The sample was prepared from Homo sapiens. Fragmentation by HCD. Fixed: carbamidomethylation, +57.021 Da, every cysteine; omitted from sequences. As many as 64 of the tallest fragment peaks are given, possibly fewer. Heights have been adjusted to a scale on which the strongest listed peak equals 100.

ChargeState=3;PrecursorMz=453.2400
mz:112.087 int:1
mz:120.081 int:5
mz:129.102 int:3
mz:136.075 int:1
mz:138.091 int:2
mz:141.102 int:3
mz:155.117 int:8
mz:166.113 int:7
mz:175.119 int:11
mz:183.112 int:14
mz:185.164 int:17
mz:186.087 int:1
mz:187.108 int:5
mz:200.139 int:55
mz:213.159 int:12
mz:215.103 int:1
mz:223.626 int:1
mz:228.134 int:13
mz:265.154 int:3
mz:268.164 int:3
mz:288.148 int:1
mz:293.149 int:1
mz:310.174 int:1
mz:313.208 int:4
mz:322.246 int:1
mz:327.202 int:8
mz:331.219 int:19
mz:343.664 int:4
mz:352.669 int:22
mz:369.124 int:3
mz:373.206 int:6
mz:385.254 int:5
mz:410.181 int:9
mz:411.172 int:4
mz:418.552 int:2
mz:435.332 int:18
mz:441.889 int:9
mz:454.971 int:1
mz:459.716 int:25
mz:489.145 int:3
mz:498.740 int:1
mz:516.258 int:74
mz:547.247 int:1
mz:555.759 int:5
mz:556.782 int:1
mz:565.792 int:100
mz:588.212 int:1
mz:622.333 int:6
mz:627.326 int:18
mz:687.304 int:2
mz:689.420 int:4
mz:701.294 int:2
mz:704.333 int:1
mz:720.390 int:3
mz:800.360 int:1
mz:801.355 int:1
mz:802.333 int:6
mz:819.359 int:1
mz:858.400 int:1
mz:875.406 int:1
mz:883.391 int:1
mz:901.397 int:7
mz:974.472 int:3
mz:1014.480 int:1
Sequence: NLVLVDEEDRR [very high]
Modified residues: none | Elemental formula: C56H96N18O21 | Precursor error: -1.2 ppm | From protein: Vacuolar protein sorting-associated protein 26A (VPS26A, O75436) | Protein positions: 275-285 | Organism: Homo sapiens | Measured neutral mass: 1356.698 Da
Marked peaks:
mz:112.087 int:1 = R-17 immonium
mz:120.081 int:5 = ?
mz:129.102 int:3 = ?
mz:136.075 int:1 = ?
mz:138.091 int:2 = ?
mz:141.102 int:3 = ?
mz:155.117 int:8 = ?
mz:166.113 int:7 = y2^2+
mz:175.119 int:11 = y1
mz:183.112 int:14 = ?
mz:185.164 int:17 = int(LV-28)
mz:186.087 int:1 = ?
mz:187.108 int:5 = int(VD-28)
mz:200.139 int:55 = a2
mz:213.159 int:12 = int(LV)
mz:215.103 int:1 = int(VD)
mz:223.626 int:1 = y3^2+
mz:228.134 int:13 = b2
mz:265.154 int:3 = ?
mz:268.164 int:3 = ?
mz:288.148 int:1 = y4^2+
mz:293.149 int:1 = ?
mz:310.174 int:1 = b3-17
mz:313.208 int:4 = y2-18
mz:322.246 int:1 = ?
mz:327.202 int:8 = b3
mz:331.219 int:19 = y2
mz:343.664 int:4 = y5-18^2+
mz:352.669 int:22 = y5^2+
mz:369.124 int:3 = ?
mz:373.206 int:6 = ?
mz:385.254 int:5 = ?
mz:410.181 int:9 = y6^2+
mz:411.172 int:4 = ?
mz:418.552 int:2 = ?
mz:435.332 int:18 = ?
mz:441.889 int:9 = ?
mz:454.971 int:1 = ?
mz:459.716 int:25 = y7^2+
mz:489.145 int:3 = int(DEED)
mz:498.740 int:1 = ?
mz:516.258 int:74 = y8^2+
mz:547.247 int:1 = ?
mz:555.759 int:5 = ?
mz:556.782 int:1 = y9-18^2+
mz:565.792 int:100 = y9^2+
mz:588.212 int:1 = ?
mz:622.333 int:6 = y10^2+
mz:627.326 int:18 = ?
mz:687.304 int:2 = y5-17
mz:689.420 int:4 = ?
mz:701.294 int:2 = ?
mz:704.333 int:1 = y5
mz:720.390 int:3 = ?
mz:800.360 int:1 = ?
mz:801.355 int:1 = ?
mz:802.333 int:6 = y6-17
mz:819.359 int:1 = y6
mz:858.400 int:1 = ?
mz:875.406 int:1 = ?
mz:883.391 int:1 = ?
mz:901.397 int:7 = y7-17
mz:974.472 int:3 = ?
mz:1014.480 int:1 = y8-17